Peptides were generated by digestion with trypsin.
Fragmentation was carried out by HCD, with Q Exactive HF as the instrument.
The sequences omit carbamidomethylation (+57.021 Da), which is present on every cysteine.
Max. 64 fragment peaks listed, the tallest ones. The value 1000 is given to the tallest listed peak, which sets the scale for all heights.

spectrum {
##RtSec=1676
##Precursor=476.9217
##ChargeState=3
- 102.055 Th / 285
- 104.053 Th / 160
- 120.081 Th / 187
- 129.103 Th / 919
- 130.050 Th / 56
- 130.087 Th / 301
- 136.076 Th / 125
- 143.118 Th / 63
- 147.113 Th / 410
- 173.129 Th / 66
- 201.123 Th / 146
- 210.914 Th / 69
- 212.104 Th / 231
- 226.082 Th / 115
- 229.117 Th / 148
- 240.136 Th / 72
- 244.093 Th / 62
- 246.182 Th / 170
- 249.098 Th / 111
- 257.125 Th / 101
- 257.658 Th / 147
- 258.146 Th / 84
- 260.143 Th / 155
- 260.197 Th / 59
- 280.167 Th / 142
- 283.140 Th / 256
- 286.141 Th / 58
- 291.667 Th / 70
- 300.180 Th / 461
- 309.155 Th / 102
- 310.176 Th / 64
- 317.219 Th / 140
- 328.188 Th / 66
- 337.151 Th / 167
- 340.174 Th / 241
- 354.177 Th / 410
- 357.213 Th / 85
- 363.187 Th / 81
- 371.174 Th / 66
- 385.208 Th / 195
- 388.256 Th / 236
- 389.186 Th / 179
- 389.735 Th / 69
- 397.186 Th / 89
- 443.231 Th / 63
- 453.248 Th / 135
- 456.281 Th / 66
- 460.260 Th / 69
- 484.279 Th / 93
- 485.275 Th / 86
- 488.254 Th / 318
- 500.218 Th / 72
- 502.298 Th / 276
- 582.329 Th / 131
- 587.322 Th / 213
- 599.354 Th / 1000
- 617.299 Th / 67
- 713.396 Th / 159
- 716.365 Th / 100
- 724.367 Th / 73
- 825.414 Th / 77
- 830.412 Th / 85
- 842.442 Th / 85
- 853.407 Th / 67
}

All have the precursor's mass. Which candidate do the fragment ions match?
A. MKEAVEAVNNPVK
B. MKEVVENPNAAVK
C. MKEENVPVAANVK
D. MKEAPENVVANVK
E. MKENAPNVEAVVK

Choice B, MKEVVENPNAAVK. Matched fragment ions of the b and y series: 5 for A, 15 for B, 5 for C, 5 for D and 5 for E.

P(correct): 99%
Marked peaks:
* 599.354 = y6+
* 129.103 = y1-H2O+
* 300.180 = y6++
* 147.113 = y1+
* 354.177 = int(PNAA)
* 488.254 = b4+
* 130.087 = y1-NH3+
* 102.055 = Imm-E
* 502.298 = y5+
* 283.140 = int(PNA)
* 388.256 = y4+
* 212.104 = int(NP)
* 587.322 = b5+
* 389.186 = b3+
* 246.182 = y2+
* 104.053 = Imm-M
* 713.396 = y7+
* 260.143 = b2+
* 229.117 = int(EV)
* 201.123 = int(EV-CO)
* 317.219 = y3+
* 453.248 = int(PNAAV)
* 582.329 = y6-NH3+
* 226.082 = int(EN-H2O)
* 257.125 = int(NAA)
* 716.365 = b6+
* 397.186 = int(NPNA)
* 485.275 = y5-NH3+
* 357.213 = int(KEV)
* 830.412 = b7+
* 842.442 = y8+
* 258.146 = int(KE)
* 825.414 = y8-NH3+
* 240.136 = int(KE-H2O)
* 291.667 = y6-NH3++
* 460.260 = a4+
* 328.188 = int(EVV)
* 456.281 = int(KEVV)
* 371.174 = b3-H2O+
* 310.176 = int(EVV-H2O)
* 244.093 = int(EN)